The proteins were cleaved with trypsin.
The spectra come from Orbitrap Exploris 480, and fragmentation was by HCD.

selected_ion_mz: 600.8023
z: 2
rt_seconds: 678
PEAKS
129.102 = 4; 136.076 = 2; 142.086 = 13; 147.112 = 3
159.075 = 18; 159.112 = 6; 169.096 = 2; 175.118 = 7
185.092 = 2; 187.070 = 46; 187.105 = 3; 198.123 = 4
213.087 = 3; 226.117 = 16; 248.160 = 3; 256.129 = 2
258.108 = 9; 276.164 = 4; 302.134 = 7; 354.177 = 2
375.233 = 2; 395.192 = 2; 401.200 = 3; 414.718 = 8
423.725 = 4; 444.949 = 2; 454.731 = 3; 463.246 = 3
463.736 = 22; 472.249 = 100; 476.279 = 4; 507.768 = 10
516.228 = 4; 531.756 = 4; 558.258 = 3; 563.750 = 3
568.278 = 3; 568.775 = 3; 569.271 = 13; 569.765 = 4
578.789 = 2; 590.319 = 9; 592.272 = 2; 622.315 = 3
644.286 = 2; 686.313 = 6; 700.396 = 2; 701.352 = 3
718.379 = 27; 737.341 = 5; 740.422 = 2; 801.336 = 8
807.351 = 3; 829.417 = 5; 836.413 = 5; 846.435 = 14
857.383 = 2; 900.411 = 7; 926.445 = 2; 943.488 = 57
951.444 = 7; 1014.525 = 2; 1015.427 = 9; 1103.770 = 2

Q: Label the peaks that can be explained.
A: 472.249 -> y8++, 943.488 -> y8+, 187.070 -> b2+, 718.379 -> y6+, 463.736 -> y8-NH3++, 159.075 -> a2+, 226.117 -> internal PQ, 846.435 -> y7+, 507.768 -> y9++, 590.319 -> y5+, 258.108 -> b3+, 414.718 -> y7-H2O++, 175.118 -> y1+, 829.417 -> y7-NH3+, 423.725 -> y7++, 198.123 -> internal PQ-CO, 276.164 -> y2+, 476.279 -> y4+, 463.246 -> y8-H2O++, 701.352 -> y6-NH3+, 354.177 -> internal PQQ, 375.233 -> y3+, 169.096 -> internal AP, 1014.525 -> y9+

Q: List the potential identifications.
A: DAAPQQNTVTR (prob. 0.99)